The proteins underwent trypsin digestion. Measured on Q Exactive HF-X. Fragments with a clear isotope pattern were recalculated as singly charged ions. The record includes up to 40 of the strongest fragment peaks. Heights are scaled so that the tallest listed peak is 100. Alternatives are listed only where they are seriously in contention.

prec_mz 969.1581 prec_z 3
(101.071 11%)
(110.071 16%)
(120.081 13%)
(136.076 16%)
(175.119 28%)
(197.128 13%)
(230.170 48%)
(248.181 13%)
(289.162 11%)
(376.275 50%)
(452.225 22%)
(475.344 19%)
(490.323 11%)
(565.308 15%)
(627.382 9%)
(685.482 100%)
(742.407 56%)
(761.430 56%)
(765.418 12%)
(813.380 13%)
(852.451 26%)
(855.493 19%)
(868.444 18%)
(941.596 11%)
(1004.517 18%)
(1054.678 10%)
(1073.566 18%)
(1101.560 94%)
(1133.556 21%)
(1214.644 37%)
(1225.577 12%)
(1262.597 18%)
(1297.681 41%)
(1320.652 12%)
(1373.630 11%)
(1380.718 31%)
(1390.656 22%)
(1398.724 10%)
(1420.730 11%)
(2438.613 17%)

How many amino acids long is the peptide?
It has 22 residues.

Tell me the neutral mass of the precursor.
Taking the proton mass 1.00728 off the m/z and then multiplying by 3 gives 2904.452 Da.

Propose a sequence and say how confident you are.
(+229.16)-IFHDLDMLTTVQEENEPVIYNR, secure

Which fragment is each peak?
y1	175.119
y2	289.162
y3	452.225
y4	565.308
y6	761.430
y8	1004.517
y9	1133.556
y10	1262.597
y11	1390.656
b2	490.323
b3	627.382
b4	742.407
b5	855.493
b7	1101.560
b8	1214.644
y11-NH3	1373.630
b9-H2O	1297.681
b10-H2O	1398.724
a7	1073.566
PV internal	197.128
imm Q	101.071
imm H	110.071
imm F	120.081
imm Y	136.076
whole tag	230.170

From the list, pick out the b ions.
b2, b3, b4, b5, b7 and b8.

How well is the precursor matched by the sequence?
The computed m/z is 969.1583; the error is therefore -0.2 ppm.